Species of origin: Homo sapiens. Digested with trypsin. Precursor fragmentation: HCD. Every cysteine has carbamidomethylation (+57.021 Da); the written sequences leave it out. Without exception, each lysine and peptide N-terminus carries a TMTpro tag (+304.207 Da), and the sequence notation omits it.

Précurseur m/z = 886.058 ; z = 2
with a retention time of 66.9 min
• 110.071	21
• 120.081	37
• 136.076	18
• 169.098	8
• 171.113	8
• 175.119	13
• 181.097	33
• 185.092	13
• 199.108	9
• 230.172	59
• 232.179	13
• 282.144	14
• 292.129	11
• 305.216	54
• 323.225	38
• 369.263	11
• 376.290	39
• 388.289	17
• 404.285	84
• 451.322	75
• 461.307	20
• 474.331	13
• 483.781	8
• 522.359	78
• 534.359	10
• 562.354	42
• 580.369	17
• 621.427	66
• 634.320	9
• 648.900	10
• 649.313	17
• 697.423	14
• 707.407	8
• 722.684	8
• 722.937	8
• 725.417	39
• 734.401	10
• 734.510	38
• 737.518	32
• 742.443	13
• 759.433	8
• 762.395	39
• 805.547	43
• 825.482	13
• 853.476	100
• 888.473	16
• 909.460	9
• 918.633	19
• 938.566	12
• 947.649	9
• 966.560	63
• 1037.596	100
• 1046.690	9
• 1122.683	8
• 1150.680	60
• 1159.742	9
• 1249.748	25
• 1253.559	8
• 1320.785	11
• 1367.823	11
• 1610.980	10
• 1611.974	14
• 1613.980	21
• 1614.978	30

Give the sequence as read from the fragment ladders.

From precursor m/z 886.058 and charge 2+, the neutral mass comes to 1770.101 Da.

From the C-terminus, the y series, with water plus one proton (19.018) as its origin:
y1 451.322: +432.304 = K(+304.21)
y2 522.359: +71.037 = A
y3 621.427: +99.068 = V
y4 734.510: +113.083 = L/I
y5 805.547: +71.037 = A
y6 918.633: +113.086 = L/I
y7 1046.690: +128.057 = Q
y 1367.823: +321.133 = an unassigned stretch
The last y ion falls 403.29 short of MH+, which corresponds to V with the terminal +304.21

b ladder from the N-terminus, baseline proton = 1.007:
b1 404.285: +403.278 = V with the terminal +304.21
b2 461.307: +57.022 = G
b3 562.354: +101.047 = T
b4 725.417: +163.063 = Y
b5 853.476: +128.059 = Q
b6 966.560: +113.084 = L/I
b7 1037.596: +71.036 = A
b8 1150.680: +113.084 = L/I
b9 1249.748: +99.068 = V
b10 1320.785: +71.037 = A
Remainder from the last b ion to MH+ minus water: 432.31 = K(+304.21)

The peptide in the match is VGTYQLAIVAK, at 1770.090 Da by calculation. The mass differences alone cannot distinguish L from I.

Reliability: 0.99
Matched peaks: b7 at 1037.60; b5 at 853.48; b1 at 404.29; y2 at 522.36; y1 at 451.32; y3 at 621.43; b6 at 966.56; b8 at 1150.68; intact tag at 305.22; y5 at 805.55; b3 at 562.35; a1 at 376.29; b4 at 725.42; y4 at 734.51; b9 at 1249.75; b2 at 461.31; y6 at 918.63; immonium Y at 136.08; a4 at 697.42; a5 at 825.48; a6 at 938.57; int(YQ) at 292.13; b10 at 1320.79; y10 at 1367.82; a3 at 534.36; y7 at 1046.69; a8 at 1122.68; b4-18 at 707.41; int(VA) at 171.11